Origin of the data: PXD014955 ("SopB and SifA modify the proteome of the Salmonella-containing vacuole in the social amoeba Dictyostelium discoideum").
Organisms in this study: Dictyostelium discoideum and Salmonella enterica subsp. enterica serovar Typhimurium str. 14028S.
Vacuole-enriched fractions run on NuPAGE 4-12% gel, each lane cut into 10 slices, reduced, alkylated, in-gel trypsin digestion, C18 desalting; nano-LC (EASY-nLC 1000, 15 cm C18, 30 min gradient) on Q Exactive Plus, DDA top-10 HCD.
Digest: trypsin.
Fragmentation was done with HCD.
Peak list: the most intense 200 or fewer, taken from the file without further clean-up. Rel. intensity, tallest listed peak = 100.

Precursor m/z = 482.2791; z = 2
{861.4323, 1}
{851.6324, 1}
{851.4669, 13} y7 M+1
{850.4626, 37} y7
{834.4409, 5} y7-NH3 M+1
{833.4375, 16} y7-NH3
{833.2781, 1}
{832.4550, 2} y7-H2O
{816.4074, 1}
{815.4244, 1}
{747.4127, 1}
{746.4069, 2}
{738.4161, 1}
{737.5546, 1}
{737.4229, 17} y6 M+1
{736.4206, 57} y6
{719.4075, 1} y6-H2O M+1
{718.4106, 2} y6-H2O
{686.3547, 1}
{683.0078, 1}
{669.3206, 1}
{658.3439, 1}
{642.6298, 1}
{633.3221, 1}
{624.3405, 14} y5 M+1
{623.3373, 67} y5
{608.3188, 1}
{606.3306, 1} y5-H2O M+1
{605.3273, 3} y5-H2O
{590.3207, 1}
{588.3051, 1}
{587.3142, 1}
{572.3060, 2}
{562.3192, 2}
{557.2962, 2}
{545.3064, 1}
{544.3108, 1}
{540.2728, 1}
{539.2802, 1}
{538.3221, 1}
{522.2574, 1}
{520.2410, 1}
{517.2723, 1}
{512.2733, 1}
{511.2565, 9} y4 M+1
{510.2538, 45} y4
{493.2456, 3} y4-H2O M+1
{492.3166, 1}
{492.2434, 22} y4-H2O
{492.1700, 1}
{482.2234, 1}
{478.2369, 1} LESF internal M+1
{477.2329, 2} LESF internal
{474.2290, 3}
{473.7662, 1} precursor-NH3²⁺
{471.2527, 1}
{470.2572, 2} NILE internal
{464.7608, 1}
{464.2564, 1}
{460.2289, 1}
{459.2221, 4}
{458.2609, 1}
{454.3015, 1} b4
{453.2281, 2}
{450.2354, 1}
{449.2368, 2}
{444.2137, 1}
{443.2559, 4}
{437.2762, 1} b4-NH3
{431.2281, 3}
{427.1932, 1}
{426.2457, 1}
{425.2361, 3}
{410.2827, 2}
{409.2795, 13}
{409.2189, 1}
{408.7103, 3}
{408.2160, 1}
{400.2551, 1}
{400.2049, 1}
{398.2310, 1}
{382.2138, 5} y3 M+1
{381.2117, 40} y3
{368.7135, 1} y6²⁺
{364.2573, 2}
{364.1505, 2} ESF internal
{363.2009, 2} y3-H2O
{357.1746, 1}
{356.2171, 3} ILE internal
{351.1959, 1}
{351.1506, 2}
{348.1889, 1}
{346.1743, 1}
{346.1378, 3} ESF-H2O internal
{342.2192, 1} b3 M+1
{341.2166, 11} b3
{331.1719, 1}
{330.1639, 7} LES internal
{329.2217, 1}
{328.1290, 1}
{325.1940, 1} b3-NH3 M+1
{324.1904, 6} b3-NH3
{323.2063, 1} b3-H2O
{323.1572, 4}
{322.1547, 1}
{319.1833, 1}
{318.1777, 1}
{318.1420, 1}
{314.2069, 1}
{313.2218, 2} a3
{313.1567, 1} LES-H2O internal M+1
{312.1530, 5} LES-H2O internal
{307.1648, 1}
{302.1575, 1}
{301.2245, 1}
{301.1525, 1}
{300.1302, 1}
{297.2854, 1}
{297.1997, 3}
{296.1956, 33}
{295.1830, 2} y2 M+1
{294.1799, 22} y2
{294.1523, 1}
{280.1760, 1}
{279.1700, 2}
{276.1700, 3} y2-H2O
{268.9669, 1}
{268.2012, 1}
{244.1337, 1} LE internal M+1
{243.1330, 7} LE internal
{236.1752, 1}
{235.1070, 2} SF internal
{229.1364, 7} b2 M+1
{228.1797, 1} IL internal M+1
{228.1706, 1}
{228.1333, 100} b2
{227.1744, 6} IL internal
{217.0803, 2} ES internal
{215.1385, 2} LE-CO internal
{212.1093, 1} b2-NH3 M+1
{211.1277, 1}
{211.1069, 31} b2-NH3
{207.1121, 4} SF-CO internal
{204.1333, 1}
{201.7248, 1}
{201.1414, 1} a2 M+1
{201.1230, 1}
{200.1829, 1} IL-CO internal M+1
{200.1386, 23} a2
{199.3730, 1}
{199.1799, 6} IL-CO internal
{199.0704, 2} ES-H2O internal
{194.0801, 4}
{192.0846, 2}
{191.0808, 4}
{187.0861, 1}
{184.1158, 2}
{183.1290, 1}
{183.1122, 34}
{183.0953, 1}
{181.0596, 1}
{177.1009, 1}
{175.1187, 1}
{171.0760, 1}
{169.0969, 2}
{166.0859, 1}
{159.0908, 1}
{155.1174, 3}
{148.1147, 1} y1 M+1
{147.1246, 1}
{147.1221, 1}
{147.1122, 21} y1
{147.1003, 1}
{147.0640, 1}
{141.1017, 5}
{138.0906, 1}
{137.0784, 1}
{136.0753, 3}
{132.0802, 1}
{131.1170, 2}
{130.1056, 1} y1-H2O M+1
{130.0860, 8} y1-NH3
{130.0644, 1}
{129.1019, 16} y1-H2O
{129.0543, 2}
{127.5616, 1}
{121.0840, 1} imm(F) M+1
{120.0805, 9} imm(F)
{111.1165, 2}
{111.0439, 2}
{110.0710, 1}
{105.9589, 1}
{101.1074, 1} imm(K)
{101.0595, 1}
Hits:
- LNILESFK - 99%
Chemical formula: C45H74N10O13
Calculated mass: 962.5437 Da
Bond coverage: 7 of 7
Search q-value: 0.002
Protein: Protein disulfide-isomerase 1 (pdi1, Q86IA3)
Residues: 354-361
Taxon: Dictyostelium discoideum
Order not fixed by the main ion series: none